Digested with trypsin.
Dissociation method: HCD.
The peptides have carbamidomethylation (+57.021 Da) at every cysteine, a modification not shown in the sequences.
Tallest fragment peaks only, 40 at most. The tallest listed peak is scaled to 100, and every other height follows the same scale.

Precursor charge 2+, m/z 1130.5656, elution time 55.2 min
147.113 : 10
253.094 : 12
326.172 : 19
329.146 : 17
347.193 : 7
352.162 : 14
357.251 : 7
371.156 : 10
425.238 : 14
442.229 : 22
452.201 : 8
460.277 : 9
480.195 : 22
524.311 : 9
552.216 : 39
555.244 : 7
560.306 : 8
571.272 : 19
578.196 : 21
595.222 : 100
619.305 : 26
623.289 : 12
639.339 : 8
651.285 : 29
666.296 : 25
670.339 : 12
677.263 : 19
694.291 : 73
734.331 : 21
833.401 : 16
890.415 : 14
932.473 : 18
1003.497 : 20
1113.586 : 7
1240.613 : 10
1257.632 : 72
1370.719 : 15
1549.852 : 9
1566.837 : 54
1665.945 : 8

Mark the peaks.
147.11 y1 +K, 619.31 y5, 734.33 y6 +D, 833.40 y7 +V, 932.47 y8 +V, 1257.63 y11 +PLD, 1370.72 y12 +I, 1566.84 y14 +PV, 480.20 b4, 595.22 b5 +D, 694.29 b6 +V, 890.42 b8 +PV, 1003.50 b9 +I, 1240.61 y11-17, 578.20 b5-17, 677.26 b6-17, 452.20 a4, 666.30 a6, 253.09 HD internal, 326.17 PLD internal, 329.15 VDN internal, 352.16 HDV internal, 425.24 PLDV internal, 524.31 PLDVV internal, 639.34 PLDVVD internal

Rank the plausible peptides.
[+43.0058]-GNQHDVPVIPLDVVDNQTEK, secure, 99%

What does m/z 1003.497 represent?
The annotation at m/z 1003.497 is b9, which stands for the first 9 residues (GNQHDVPVI), charge 1+.